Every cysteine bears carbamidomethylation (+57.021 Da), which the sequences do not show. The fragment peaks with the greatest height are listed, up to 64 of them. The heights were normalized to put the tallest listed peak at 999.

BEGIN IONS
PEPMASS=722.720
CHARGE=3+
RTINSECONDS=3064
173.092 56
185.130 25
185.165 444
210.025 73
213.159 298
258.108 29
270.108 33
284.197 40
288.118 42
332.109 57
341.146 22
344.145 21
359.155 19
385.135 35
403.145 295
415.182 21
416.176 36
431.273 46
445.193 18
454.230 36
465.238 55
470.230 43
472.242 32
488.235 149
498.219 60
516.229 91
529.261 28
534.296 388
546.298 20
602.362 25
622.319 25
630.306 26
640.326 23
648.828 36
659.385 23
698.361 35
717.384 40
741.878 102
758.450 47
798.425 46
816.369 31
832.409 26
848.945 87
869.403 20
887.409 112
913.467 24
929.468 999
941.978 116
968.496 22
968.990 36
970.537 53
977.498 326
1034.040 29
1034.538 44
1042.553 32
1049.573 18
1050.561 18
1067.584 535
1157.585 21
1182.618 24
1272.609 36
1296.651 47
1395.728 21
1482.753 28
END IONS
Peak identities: 431.27 (y3) | 546.30 (y4) | 659.39 (y5) | 758.45 (y6) | 970.54 (y8) | 1067.58 (y9) | 534.30 (y9^2) | 1182.62 (y10) | 1296.65 (y11) | 648.83 (y11^2) | 1395.73 (y12) | 698.36 (y12^2) | 1482.75 (y13) | 741.88 (y13^2) | 798.43 (y14^2) | 848.95 (y15^2) | 913.47 (y16^2) | 941.98 (y17^2) | 977.50 (y18^2) | 1034.04 (y19^2) | 213.16 (b2) | 284.20 (b3) | 1049.57 (y9-H2O) | 1050.56 (y9-NH3) | 968.50 (y18-H2O^2) | 968.99 (y18-NH3^2) | 185.17 (a2) | 185.13 (internal-LA) | 258.11 (internal-AGE) | 270.11 (internal-GET-H2O) | 288.12 (internal-GET) | 359.16 (internal-AGET) | 416.18 (internal-SVND) | 1034.54 (y19^2 iso1)
Peptide call: VLAGETLSVNDPPDVLDRQK
Match confidence: 99%
Mods: none; Chemical formula: C93H156N26O33; Monoisotopic mass: 2165.1328 Da; From protein: Interleukin enhancer-binding factor 3 (ILF3, Q12906); Position in protein: 183-202; Precursor neutral mass: 2165.138 Da

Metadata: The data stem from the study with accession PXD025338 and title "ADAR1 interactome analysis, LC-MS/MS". This one is from Homo sapiens. Transduced HEK-293T cells lysed in 1% NP-40; anti-FLAG or anti-MYC immunoprecipitation, urea wash and 8 M urea elution; LC-MS/MS on Q Exactive, searched as human isoforms database. Sample details: strain: HEK-293T; material: cells. Digest: trypsin. Instrument = Q Exactive; fragmentation = HCD.